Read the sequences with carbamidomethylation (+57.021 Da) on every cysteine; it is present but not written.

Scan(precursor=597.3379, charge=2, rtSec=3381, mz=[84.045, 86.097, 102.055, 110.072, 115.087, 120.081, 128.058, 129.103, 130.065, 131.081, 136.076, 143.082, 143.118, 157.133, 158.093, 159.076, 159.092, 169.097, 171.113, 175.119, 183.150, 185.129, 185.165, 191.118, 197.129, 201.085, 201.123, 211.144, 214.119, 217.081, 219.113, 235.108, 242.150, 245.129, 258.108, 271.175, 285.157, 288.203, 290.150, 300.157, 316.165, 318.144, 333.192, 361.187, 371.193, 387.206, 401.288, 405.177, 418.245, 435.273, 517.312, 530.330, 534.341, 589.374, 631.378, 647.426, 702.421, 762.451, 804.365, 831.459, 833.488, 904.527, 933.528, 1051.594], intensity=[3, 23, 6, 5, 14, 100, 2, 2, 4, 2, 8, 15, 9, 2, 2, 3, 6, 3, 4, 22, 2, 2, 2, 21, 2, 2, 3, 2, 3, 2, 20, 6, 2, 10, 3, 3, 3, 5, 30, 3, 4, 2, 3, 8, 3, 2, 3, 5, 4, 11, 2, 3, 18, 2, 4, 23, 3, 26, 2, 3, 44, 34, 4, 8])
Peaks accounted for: 86.10 L/I immonium, 115.09 a2+, 120.08 F immonium, 143.08 b2+, 158.09 y1-NH3+, 175.12 y1+, 191.12 internal AF-CO, 219.11 internal AF, 258.11 internal AAD, 271.18 y2-NH3+, 288.20 y2+, 290.15 b3+, 300.16 internal ADI, 333.19 a4+, 361.19 b4+, 371.19 internal AADI, 405.18 internal FAAD, 418.25 y3-NH3+, 435.27 y3+, 517.31 y4-NH3+, 534.34 y4+, 647.43 y5+, 762.45 y6+, 833.49 y7+, 904.53 y8+, 1051.59 y9+
Assignment: AAFAADIVFLR (99%)
Elemental formula: C57H88N14O14
Matched intensity: 77%
Source protein: Acetylglutamate kinase (argB, Q0RFA8)
Position in protein: 76-86
Taxon: Frankia alni
Observed mass: 1192.661 Da
Order taken from the database: none

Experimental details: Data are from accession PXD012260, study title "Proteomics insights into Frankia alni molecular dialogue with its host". This sample is of Frankia alni ACN14a origin. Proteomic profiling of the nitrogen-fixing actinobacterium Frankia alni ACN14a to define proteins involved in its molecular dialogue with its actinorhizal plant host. The sample: strain: ACN14a. Cleavage enzyme: trypsin. Mass spectrometer: Q Exactive.